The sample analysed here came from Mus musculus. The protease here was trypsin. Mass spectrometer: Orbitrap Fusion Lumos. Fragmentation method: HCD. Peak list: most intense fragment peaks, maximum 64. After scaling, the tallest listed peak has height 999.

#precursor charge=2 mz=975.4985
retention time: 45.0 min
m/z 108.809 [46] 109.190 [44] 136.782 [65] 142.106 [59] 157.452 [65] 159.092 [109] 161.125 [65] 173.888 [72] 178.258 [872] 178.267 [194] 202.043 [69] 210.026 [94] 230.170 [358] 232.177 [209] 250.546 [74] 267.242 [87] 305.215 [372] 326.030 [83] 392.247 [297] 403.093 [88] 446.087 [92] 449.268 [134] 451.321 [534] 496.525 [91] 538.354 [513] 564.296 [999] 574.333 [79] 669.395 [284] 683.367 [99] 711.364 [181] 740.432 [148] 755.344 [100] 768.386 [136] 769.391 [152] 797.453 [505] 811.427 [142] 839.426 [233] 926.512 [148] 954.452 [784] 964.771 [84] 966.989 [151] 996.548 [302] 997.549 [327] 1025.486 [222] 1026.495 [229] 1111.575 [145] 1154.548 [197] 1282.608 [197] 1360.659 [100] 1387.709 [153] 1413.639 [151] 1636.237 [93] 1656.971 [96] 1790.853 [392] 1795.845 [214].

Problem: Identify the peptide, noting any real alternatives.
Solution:
* (+304.21)-SGDFGADAQGAMSK(+304.21), probability 99%

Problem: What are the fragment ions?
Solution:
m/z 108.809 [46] [?] 109.190 [44] [?] 136.782 [65] [?] 142.106 [59] [?] 157.452 [65] [?] 159.092 [109] [?] 161.125 [65] [?] 173.888 [72] [?] 178.258 [872] [?] 178.267 [194] [?] 202.043 [69] [?] 210.026 [94] [?] 230.170 [358] [?] 232.177 [209] [?] 250.546 [74] [?] 267.242 [87] [?] 305.215 [372] [cleaved tag] 326.030 [83] [?] 392.247 [297] [b(1)] 403.093 [88] [?] 446.087 [92] [?] 449.268 [134] [b(2)] 451.321 [534] [y(1)] 496.525 [91] [?] 538.354 [513] [y(2)] 564.296 [999] [b(3)] 574.333 [79] [?] 669.395 [284] [y(3)] 683.367 [99] [a(4)] 711.364 [181] [b(4)] 740.432 [148] [y(4)] 755.344 [100] [?] 768.386 [136] [b(5)] 769.391 [152] [?] 797.453 [505] [y(5)] 811.427 [142] [a(6)] 839.426 [233] [b(6)] 926.512 [148] [?] 954.452 [784] [b(7)] 964.771 [84] [?] 966.989 [151] [p-17(2+)] 996.548 [302] [y(7)] 997.549 [327] [y(7) M+1] 1025.486 [222] [b(8)] 1026.495 [229] [b(8) M+1] 1111.575 [145] [y(8)] 1154.548 [197] [?] 1282.608 [197] [?] 1360.659 [100] [?] 1387.709 [153] [?] 1413.639 [151] [?] 1636.237 [93] [?] 1656.971 [96] [?] 1790.853 [392] [?] 1795.845 [214] [?].